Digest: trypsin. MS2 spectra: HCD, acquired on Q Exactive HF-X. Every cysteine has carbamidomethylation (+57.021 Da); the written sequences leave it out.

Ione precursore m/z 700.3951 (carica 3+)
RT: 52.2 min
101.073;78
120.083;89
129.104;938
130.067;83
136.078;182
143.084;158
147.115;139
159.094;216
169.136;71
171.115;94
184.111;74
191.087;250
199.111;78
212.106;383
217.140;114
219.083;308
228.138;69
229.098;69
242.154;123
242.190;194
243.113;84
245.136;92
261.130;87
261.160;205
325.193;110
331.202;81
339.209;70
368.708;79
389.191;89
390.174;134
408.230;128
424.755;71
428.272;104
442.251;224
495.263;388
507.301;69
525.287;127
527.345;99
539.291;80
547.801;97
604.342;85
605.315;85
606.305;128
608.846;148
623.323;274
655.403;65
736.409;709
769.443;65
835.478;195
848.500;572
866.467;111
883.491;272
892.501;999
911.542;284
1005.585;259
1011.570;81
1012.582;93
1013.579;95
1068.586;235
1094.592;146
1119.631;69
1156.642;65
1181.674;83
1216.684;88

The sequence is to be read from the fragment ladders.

Converting the precursor at m/z 700.3951 (3+) to neutral mass gives 2098.163 Da.

The y series goes from the C-terminus, and its starting value is water plus a proton (19.018):
y1 147.115: +128.097 = K
y2 261.160: +114.045 = N
y3 408.230: +147.070 = F
y4 495.263: +87.033 = S
y5 623.323: +128.060 = Q
y6 736.409: +113.086 = L/I
y7 835.478: +99.069 = V
y8 892.501: +57.023 = G
y9 1005.585: +113.084 = L/I
y10 1119.631: +114.046 = N
y11 1216.684: +97.053 = P
From the last y ion to the whole peptide (MH+): 882.49 = an unresolved gap

Stepping through the b ions from the N-terminus, beginning from a proton (1.007):
b2 242.190: +241.183 = a gap that could be K + L/I
b3 428.272: +186.082 = W
b4 527.345: +99.073 = V
b5 655.403: +128.058 = Q
b6 769.443: +114.040 = N
b7 883.491: +114.048 = N
b9 1094.592: +211.101 = a gap that could be N + P

Result: [gap 241.183]WVQNNPNLGVLQSFNK, incomplete where a mass is shown. L is written for L/I.

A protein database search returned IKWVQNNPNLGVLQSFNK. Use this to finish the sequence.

241.183 Da is IK, whose residues add up to 241.179.
Whole peptide: calculated 2098.132 Da, measured 2098.163.

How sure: confident, 99%
Ion assignments: 147.12 -> y1+, 261.16 -> y2+, 408.23 -> y3+, 495.26 -> y4+, 623.32 -> y5+, 736.41 -> y6+, 368.71 -> y6++, 835.48 -> y7+, 892.50 -> y8+, 1005.59 -> y9+, 1119.63 -> y10+, 1216.68 -> y11+, 608.85 -> y11++, 242.19 -> b2+, 428.27 -> b3+, 527.35 -> b4+, 655.40 -> b5+, 769.44 -> b6+, 883.49 -> b7+, 442.25 -> b7++, 1094.59 -> b9+, 547.80 -> b9++, 604.34 -> b10++, 129.10 -> y1-H2O+, 605.32 -> y5-H2O+, 866.47 -> b7-NH3+, 171.12 -> int LG, 184.11 -> int NP-CO, 212.11 -> int NP, 228.14 -> int VQ, 229.10 -> int NN, 242.15 -> int LQ, 243.11 -> int QN, 325.19 -> int PNL, 101.07 -> imm Q, 120.08 -> imm F, 159.09 -> imm W